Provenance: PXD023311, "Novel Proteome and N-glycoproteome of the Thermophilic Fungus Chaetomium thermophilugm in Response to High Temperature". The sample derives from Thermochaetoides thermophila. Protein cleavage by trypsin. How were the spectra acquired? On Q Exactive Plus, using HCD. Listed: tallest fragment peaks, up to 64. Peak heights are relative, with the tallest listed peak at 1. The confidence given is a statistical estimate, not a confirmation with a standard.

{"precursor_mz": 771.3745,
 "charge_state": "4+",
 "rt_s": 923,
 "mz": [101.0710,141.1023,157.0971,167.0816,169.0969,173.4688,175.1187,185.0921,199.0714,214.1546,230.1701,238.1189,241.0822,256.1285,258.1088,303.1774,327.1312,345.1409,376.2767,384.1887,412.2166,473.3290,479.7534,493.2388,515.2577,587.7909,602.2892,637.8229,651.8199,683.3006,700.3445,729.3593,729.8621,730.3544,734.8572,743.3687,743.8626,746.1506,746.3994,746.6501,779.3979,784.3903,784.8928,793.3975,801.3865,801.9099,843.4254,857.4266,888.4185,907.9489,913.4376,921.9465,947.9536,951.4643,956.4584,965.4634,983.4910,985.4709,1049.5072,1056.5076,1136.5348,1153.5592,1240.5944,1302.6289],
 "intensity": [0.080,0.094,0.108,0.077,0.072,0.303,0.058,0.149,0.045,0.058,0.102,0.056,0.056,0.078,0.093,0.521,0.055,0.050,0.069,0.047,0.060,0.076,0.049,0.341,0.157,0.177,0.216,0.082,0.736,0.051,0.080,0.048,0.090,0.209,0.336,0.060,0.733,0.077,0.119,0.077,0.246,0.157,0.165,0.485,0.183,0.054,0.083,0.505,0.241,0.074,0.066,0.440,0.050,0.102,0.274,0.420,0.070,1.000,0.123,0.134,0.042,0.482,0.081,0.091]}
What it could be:
- (+229.16)-MQSRPESEQPSVQESPAPSAQSPDQR (confidence 99%)
Calculated mass: 3081.4624 Da | Precursor mass error: +2.1 ppm | Backbone bonds with an ion: 18 of 25 | Taxon: Chaetomium thermophilum
Labelled peaks:
101.0710 Imm-Q
141.1023 int(PA-CO)
157.0971 int(PS-CO)
167.0816 int(PS-H2O)
169.0969 int(PA)
175.1187 y1
185.0921 int(PS)
230.1701 whole tag
238.1189 int(SPA-H2O)
256.1285 int(SPA)
258.1088 int(EQ)
303.1774 y2
327.1312 int(SEQ-H2O)
345.1409 int(SEQ)
384.1887 int(PSAQ)
412.2166 int(QPSV)
479.7534 b6++
493.2388 y9++
515.2577 y4
587.7909 b8++
602.2892 y5
651.8199 b9++
700.3445 b10++
730.3544 y6
734.8572 b11-H2O++
743.8626 b11++
784.3903 b12-H2O++
784.8928 b12-H2O++ isotope
793.3975 b12++
801.3865 y7
857.4266 b13++
888.4185 y8
913.4376 b14-NH3++
921.9465 b14++
956.4584 b15-H2O++
965.4634 b15++
985.4709 y9
1049.5072 b17++
1056.5076 y10
1136.5348 y11-NH3
1153.5592 y11
1240.5944 y12
1302.6289 b9